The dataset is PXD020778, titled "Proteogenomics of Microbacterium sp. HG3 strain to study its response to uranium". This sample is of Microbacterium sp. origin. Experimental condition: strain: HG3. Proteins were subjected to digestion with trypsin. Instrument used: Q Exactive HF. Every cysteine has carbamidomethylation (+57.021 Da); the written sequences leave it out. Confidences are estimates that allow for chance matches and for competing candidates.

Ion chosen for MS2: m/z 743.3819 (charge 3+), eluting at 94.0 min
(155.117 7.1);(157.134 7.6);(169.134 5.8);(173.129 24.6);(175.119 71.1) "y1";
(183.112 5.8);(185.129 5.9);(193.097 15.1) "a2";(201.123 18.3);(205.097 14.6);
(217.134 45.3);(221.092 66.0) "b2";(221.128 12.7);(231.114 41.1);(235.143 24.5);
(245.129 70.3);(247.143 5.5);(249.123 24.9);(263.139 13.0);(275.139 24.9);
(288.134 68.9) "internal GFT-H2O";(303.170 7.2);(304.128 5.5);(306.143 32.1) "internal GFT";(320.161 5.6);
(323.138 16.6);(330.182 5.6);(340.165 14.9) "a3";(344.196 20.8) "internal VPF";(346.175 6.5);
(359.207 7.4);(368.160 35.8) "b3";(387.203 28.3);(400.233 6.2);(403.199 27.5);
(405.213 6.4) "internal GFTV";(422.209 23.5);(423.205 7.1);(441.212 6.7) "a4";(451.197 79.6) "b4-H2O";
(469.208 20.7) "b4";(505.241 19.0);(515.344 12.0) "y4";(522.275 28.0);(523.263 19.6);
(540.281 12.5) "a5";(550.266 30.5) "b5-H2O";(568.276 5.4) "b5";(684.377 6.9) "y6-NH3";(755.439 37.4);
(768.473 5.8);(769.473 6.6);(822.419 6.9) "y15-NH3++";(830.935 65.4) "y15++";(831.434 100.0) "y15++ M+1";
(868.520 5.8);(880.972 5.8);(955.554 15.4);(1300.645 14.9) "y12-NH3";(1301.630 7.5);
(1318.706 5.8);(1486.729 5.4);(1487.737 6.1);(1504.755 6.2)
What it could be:
#1 YGFTVPFVCGATNLGEALRR: highly likely
Mods: only the fixed ones
Monoisotopic mass: 2227.1208 Da
Matched intensity: 51%
Bonds covered: 6 of 19
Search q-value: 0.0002
Source protein: Pyridoxal 5'-phosphate synthase subunit PdxS (pdxS, A0AAD3X558)
Residues: 122-141